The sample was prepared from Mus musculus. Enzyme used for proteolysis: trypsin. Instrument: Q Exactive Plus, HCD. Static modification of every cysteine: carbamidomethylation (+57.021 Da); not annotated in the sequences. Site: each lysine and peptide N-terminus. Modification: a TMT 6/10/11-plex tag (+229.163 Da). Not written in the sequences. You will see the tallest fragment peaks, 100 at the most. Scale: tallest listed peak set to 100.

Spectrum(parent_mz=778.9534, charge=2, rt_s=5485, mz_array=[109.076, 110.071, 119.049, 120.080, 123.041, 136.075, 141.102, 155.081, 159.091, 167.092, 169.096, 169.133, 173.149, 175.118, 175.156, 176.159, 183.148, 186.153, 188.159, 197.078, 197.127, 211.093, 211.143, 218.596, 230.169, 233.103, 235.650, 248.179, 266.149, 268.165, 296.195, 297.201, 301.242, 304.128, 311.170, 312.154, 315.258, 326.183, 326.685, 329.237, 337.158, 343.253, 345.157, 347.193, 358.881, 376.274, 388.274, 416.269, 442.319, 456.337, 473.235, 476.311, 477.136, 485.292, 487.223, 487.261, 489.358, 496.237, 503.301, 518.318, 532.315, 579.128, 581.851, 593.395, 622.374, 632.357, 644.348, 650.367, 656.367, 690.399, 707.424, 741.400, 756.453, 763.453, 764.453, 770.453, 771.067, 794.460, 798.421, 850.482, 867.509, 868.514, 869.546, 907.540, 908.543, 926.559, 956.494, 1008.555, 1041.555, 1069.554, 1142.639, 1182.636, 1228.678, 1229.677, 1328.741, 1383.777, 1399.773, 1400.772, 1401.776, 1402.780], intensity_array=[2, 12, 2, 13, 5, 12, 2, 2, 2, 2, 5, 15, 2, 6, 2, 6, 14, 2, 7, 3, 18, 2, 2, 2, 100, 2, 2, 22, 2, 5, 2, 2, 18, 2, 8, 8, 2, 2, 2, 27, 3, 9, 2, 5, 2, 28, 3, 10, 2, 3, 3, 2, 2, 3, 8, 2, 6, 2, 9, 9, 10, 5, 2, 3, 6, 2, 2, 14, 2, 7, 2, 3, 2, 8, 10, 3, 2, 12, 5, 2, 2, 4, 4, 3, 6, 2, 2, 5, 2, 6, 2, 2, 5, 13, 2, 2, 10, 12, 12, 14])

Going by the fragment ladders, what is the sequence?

From precursor m/z 778.9534 and charge 2+, the neutral mass comes to 1555.892 Da.

y series (read from the C-terminus; start 19.018, water plus a proton):
y1 376.274: +357.256 = K(+229.16)
y2 489.358: +113.084 = L/I
y? 707.424: +218.066 = a gap that fits A + M(+15.99), or M + S (order open)
y? 794.460: +87.036 = S
y? 907.540: +113.080 = L/I
y? 1228.678: +321.138 = a stretch that the mass alone does not identify
Last y -> MH+ (whole peptide): 328.22 = V with the terminal +229.16

b series from the N-terminal end, starting value H+ (1.007):
b1 329.237: +328.230 = V with the terminal +229.16
b2 416.269: +87.032 = S
b3 503.301: +87.032 = S
b4 650.367: +147.066 = F
b5 763.453: +113.086 = L/I
b6 850.482: +87.029 = S
What is left from the last b ion to MH+ less water: 688.41 = a stretch that the mass alone does not identify

Reading, N- to C-terminus: VSSFLS<gap 218.066>LK (unresolved stretches are given as masses). Any L could be I.

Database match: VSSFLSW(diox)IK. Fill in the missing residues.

The gap of 218.066 is W(diox), calculated 218.069.
Its calculated mass is 1555.902 Da, and the precursor gives 1555.892.

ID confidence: 90%
Assignments: intact tag = 230.169 | y(1) = 376.274 | b(1) = 329.237 | a(1) = 301.242 | b(4) = 650.367 | imm(F) = 120.080 | y(4) = 794.460 | b(2) = 416.269 | b(3) = 503.301 | b(5) = 763.453 | y(3)-NH3 = 690.399 | a(4) = 622.374 | y(2) = 489.358 | y(8) = 1228.678 | y(5) = 907.540 | a(2) = 388.274 | b(3)-H2O = 485.292 | y(3) = 707.424 | b(6) = 850.482 | b(4)-H2O = 632.357 | imm(W) = 159.091